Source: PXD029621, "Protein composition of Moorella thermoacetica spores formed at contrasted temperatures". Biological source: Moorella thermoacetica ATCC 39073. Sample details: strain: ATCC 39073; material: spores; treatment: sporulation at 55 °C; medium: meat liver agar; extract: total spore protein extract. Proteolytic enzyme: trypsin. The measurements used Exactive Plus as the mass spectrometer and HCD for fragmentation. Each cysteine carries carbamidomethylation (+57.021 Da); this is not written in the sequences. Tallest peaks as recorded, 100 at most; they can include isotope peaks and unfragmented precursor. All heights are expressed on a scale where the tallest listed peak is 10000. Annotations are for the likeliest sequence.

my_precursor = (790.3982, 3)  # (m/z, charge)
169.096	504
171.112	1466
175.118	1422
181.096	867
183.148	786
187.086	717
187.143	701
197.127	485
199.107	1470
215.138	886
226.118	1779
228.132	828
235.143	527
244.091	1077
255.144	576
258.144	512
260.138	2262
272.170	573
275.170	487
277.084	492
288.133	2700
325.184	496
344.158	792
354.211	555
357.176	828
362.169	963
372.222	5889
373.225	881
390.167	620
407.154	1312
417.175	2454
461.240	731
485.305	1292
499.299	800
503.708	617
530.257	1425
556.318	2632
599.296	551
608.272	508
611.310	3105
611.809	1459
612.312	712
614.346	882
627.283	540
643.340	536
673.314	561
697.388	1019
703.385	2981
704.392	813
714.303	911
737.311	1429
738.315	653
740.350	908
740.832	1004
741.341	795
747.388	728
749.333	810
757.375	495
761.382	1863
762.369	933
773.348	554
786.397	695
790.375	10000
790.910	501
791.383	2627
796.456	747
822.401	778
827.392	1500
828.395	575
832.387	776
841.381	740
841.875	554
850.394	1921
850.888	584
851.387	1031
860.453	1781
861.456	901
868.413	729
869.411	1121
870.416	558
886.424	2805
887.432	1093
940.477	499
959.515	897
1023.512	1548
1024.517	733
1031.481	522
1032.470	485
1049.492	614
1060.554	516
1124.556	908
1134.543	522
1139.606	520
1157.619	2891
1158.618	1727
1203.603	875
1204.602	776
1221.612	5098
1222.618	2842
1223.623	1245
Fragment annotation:
275.170,y2
372.222,y3
485.305,y4
614.346,y5
761.382,y6
860.453,y7
1023.512,y8
1124.556,y9
1221.612,y10
611.310,y10++
288.133,b2
417.175,b3
530.257,b4
643.340,b5
757.375,b6
886.424,b7
1049.492,b8
258.144,y2-NH3
354.211,y3-H2O
697.388,y6-CH4SO
796.456,y7-CH4SO
959.515,y8-CH4SO
1060.554,y9-CH4SO
1157.619,y10-CH4SO
1203.603,y10-H2O
740.350,b6-NH3
868.413,b7-H2O
1031.481,b8-H2O
1032.470,b8-NH3
260.138,a2
171.112,internal-PT-CO
181.096,internal-PT-H2O
197.127,internal-VP
199.107,internal-PT
226.118,internal-PQ
228.132,internal-LN
244.091,internal-NE
277.084,internal-M(ox)E
344.158,internal-PTY-H2O
357.176,internal-LNE
362.169,internal-PTY
390.167,internal-M(ox)EL
407.154,internal-NEY
461.240,internal-YVPT
608.272,internal-PTYVM(ox)
737.311,internal-PTYVM(ox)E
373.225,y3 M+1
611.809,y10++ M+1
612.312,y10++ M+2
738.315,internal-PTYVM(ox)E M+1
861.456,y7 M+1
887.432,b7 M+1
1024.517,y8 M+1
1158.618,y10-CH4SO M+1
1204.602,y10-H2O M+1
1222.618,y10 M+1
1223.623,y10 M+2
Leading candidate: TWEILNEYVPTYVM(ox)ELPQK
Match confidence: high, 99%
Calculated monoisotopic mass: 2368.1661 Da
Error: +2.8 ppm
Matched intensity: 61%
Bonds covered: 16 of 18
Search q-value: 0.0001
Precursor neutral mass: 2368.173 Da